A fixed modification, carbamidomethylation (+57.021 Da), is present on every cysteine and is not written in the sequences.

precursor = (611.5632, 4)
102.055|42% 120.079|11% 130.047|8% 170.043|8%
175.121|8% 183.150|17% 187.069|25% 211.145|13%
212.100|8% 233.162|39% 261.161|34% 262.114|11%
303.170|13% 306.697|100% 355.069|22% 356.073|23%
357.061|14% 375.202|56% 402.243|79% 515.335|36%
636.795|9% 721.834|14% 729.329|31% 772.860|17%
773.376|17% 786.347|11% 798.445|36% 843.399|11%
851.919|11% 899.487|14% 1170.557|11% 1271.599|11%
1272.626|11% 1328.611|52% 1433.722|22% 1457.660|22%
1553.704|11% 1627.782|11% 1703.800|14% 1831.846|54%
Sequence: LFNPPKKEMTDDQTGEPLVQR
Confidence: strong, 90%
Competing matches: none
Mods: none
Formula: C106H171N29O35S
Calculated monoisotopic mass: 2442.2213 Da
Share of listed intensity explained: 64%
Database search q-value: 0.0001
Observed mass: 2442.224 Da
Residues the ladder does not order: L1-F2, P4-Q13, V19-Q20
Interpreted peaks: y1 +R (175.121), y3 +VQ (402.243), y4 +L (515.335), y5(2+) +P (306.697), y7 +GE (798.445), y8 +T (899.487), b2 +LF (261.161), b3 +N (375.202), b13(2+) (772.860), b15(2+) +TG (851.919), b16 +E (1831.846), b14-H2O (1627.782), b15-NH3(2+) (843.399), a2 (233.162), internal PL-CO (183.150), internal GE (187.069), internal PL (211.145), imm. E (102.055), imm. F (120.079)

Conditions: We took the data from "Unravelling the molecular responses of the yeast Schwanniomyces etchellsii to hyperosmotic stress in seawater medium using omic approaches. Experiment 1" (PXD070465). Experimental condition: organism: Schwanniomyces etchellsii; strain: CECT 11406; material: yeast cells. Protein digestion was performed with trypsin. Instrument = TripleTOF 6600+.